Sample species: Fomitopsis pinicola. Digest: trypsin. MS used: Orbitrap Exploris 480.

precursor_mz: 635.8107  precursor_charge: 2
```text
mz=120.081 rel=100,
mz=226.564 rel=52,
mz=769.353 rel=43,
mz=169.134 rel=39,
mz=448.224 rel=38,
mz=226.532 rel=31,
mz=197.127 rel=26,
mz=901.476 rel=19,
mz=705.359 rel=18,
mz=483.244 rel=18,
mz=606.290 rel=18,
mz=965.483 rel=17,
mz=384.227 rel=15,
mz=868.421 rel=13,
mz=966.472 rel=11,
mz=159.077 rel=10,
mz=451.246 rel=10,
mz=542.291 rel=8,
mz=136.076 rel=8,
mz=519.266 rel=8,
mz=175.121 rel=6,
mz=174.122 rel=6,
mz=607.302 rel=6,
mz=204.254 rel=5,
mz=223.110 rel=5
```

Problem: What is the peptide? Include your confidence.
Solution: TGFPVYSAPM(ox)GK (confidence 99%)

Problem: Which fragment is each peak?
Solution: 448.224 y4, 519.266 y5, 606.290 y6, 769.353 y7, 868.421 y8, 965.483 y9, 483.244 y9^2, 159.077 b2, 384.227 y4-64, 542.291 y6-64, 705.359 y7-64, 901.476 y9-64, 451.246 y9-64^2, 169.134 int(PV-28), 197.127 int(PV), 120.081 imm(F), 136.076 imm(Y)

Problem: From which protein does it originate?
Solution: Pyruvate decarboxylase (DAEQUDRAFT_721483, A0A165TUK4, Daedalea quercina), residues 273 to 284; it is shared, with other genes numbering 1.

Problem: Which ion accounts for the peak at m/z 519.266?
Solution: The peak at m/z 519.266 comes from y5, that is, the last 5 residues (APMGK), charge 1+.

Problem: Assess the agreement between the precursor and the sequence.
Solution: Calculation gives m/z 635.8105, hence an error of +0.4 ppm.

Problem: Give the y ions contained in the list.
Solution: y4, y5, y6, y7, y8 and y9.